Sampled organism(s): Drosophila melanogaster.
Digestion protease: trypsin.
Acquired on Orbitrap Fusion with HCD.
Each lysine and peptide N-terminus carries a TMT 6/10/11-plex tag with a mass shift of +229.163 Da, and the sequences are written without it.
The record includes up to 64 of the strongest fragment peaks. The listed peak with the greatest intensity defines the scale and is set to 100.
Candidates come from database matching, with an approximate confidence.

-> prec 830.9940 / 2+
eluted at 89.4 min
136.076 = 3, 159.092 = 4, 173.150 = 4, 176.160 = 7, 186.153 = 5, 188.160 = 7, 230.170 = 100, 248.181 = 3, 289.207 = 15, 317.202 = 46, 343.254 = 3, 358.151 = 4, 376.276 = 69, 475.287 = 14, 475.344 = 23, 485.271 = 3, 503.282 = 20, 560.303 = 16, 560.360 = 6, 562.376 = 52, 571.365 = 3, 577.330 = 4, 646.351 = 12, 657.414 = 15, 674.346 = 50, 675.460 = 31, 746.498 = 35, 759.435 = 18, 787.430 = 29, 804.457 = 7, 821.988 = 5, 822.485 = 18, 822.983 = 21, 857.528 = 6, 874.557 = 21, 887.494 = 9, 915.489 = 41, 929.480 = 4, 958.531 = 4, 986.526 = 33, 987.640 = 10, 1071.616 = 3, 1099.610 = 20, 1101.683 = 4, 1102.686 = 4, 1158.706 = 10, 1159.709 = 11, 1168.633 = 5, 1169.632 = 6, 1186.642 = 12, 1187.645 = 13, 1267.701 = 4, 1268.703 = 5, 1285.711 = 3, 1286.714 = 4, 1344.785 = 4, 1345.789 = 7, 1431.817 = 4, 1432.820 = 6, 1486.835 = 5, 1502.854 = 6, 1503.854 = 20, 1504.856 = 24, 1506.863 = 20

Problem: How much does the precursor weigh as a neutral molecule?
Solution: Take the m/z, subtract 1.00728, multiply what remains by 2, and you get 1659.973 Da.

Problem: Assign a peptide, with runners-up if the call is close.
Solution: SWGNLQALSVK
Certainty: high

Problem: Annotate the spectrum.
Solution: 376.276: y1 +K; 475.344: y2 +V; 562.376: y3 +S; 675.460: y4 +L; 746.498: y5 +A; 874.557: y6 +Q; 987.640: y7 +L; 1101.683: y8 +N; 1158.706: y9 +G; 1344.785: y10 +W; 317.202: b1 +S; 503.282: b2 +W; 560.303: b3 +G; 674.346: b4 +N; 787.430: b5 +L; 915.489: b6 +Q; 986.526: b7 +A; 1099.610: b8 +L; 1186.642: b9 +S; 1285.711: b10 +V; 857.528: y6-17; 485.271: b2-18; 1168.633: b9-18; 1267.701: b10-18; 289.207: a1; 475.287: a2; 646.351: a4; 759.435: a5; 887.494: a6; 958.531: a7; 1071.616: a8; 821.988: prec-18^2+; 822.485: prec-17^2+; 358.151: internal WGN; 159.092: immonium W; 230.170: tag ion; 822.983: prec-17^2+ 13C; 1102.686: y8 13C; 1159.709: y9 13C; 1169.632: b9-18 13C; 1187.645: b9 13C; 1268.703: b10-18 13C; 1286.714: b10 13C; 1345.789: y10 13C
Probable second peptide in the scan: IIDNEDNTYSVEVIPPSK [z=3] - 560.360: y3; 571.365: b3; 657.414: y4; 929.480: b6